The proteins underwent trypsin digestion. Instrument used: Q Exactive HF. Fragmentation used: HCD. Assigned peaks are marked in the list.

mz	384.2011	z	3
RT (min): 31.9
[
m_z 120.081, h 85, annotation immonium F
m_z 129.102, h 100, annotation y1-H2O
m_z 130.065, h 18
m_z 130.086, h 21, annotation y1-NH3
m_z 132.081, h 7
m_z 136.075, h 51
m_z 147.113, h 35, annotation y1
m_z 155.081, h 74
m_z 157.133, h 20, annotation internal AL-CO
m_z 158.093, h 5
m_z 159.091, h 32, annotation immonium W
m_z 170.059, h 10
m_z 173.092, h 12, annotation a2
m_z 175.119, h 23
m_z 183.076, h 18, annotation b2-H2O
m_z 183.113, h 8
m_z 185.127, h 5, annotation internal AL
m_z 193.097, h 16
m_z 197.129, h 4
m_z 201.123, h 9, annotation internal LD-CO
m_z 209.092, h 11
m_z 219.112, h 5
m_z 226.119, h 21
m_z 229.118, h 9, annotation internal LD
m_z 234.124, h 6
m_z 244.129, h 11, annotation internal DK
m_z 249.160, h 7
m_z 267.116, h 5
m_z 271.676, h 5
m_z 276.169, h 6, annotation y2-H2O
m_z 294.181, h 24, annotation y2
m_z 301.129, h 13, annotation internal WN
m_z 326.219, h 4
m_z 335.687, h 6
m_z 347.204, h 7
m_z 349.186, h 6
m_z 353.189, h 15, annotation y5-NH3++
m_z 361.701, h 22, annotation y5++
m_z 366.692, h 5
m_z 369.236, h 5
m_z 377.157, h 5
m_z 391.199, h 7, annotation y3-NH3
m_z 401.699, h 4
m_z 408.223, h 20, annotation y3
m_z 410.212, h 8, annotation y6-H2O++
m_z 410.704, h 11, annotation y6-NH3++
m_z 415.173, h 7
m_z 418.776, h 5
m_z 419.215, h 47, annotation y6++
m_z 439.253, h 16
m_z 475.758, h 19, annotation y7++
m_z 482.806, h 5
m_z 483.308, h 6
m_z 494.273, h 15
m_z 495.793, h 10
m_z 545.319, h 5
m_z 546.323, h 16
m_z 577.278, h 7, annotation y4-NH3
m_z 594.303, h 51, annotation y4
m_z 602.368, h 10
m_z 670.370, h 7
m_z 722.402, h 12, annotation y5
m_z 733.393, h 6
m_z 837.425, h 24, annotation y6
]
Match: EALDKWNFK (secure)
Modifications: none; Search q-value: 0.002; Precursor neutral mass: 1149.581 Da; Stretches of unproven order: E1-A2